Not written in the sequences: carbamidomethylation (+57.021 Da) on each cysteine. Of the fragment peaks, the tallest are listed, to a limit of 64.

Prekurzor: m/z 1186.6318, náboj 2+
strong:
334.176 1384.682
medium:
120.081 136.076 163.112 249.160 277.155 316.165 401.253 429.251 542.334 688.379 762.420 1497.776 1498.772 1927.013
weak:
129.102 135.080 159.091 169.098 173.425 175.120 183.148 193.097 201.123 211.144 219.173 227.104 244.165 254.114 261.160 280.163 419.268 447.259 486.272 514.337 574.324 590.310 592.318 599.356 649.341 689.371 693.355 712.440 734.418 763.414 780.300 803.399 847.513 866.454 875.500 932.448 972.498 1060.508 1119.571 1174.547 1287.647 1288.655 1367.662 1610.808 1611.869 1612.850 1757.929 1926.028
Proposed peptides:
  YLGLPAFLLPLNQEDNTNLAR [secure]
PTMs: none
Chemical formula: C108H170N28O32
Calculated monoisotopic mass: 2371.2536 Da
Mass error: -1.9 ppm
Share of listed intensity explained: 70%
Cleavages seen: 15 of 20
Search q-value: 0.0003
Precursor neutral mass: 2371.249 Da
Order not fixed by the main ion series: Y1-L2, P5-A6, T17-A20
Assigned peaks: 175.120 (y1); 574.324 (y5); 688.379 (y6); 803.399 (y7); 932.448 (y8); 1060.508 (y9); 1174.547 (y10); 1287.647 (y11); 1384.682 (y12); 1497.776 (y13); 1757.929 (y15); 1926.028 (y17); 277.155 (b2); 334.176 (b3); 447.259 (b4); 762.420 (b7); 875.500 (b8); 1367.662 (y12-17); 316.165 (b3-18); 429.251 (b4-18); 249.160 (a2); 419.268 (a4); 847.513 (a8); 169.098 (int PA); 183.148 (int LP-28); 211.144 (int LP); 261.160 (int FL); 542.334 (int PAFLL); 120.081 (F immonium); 136.076 (Y immonium); 1288.655 (y11+i); 1498.772 (y13+i)

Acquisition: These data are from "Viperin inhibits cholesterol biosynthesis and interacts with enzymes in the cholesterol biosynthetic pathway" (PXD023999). This one is from Homo sapiens. Sample conditions: strain: HEK293T; material: cells; genotype: 3x-FLAG-viperin overexpression; treatment: anti-FLAG pull-down; extract: anti-FLAG immunoprecipitation. The peptides result from digestion with trypsin. These are HCD spectra acquired on Orbitrap Fusion.